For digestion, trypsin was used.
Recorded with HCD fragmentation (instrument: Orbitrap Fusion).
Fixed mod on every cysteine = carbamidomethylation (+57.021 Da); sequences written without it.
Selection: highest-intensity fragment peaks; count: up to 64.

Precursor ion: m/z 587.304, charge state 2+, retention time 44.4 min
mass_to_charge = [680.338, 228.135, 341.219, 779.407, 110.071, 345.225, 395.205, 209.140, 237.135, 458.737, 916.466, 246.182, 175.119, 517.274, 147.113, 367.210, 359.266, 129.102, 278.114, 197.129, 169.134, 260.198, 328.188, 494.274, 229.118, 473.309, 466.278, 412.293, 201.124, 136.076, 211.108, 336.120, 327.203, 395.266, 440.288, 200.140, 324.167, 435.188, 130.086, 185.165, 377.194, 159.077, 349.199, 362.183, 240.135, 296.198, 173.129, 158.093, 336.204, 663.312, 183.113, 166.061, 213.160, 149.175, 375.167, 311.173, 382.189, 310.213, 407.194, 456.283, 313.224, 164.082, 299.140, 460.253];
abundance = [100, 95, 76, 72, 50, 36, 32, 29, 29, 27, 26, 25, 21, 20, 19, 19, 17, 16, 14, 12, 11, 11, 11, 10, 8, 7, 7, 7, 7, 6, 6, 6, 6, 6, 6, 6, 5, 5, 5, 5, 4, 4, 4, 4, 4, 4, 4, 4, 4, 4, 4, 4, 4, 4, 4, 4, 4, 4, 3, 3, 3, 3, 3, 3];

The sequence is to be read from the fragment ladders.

From precursor m/z 587.304 and charge 2+, the neutral mass comes to 1172.593 Da.

The y ions, taken from the C-terminus, build up from water plus a proton (19.018):
y1 175.119: +156.101 = R
y3 345.225: +170.106 = a gap consistent with A + V, or G + L/I
y4 460.253: +115.028 = D
y5 517.274: +57.021 = G
y6 680.338: +163.064 = Y
y7 779.407: +99.069 = V
y8 916.466: +137.059 = H
What is left from the last y ion to MH+: 257.13 = a gap consistent with A + W, or E + K, or R + T

b series, N-terminal end first, starting from the mass of a proton (1.007):
b2 159.077: +158.070 = a gap consistent with A + S, or G + T
b4 395.205: +236.128 = a gap consistent with H + V
b5 494.274: +99.069 = V

Between the cleavages of b 159.077 and y 916.466, by the precursor mass: 99.06 = V

That gives (158.070 Da)VHVYGD(170.106 Da)R; these steps do not settle the rest.

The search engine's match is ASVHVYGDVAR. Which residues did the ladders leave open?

The gap of 158.070 is AS, calculated 158.069.
The gap of 170.106 is VA, calculated 170.106.
The peptide's calculated mass is 1172.594 Da.

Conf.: almost certain
Marked peaks: 110.07 imm. H; 136.08 imm. Y; 158.09 y1-NH3; 159.08 b2; 175.12 y1; 209.14 internal VH-CO; 237.14 internal VH; 240.14 b3-H2O; 324.17 internal SVH; 336.12 internal YGD; 336.20 internal VHV; 345.23 y3; 367.21 a4; 377.19 b4-H2O; 395.21 b4; 435.19 internal VYGD; 458.74 y8²⁺; 460.25 y4; 466.28 a5; 494.27 b5; 517.27 y5; 663.31 y6-NH3; 680.34 y6; 779.41 y7; 916.47 y8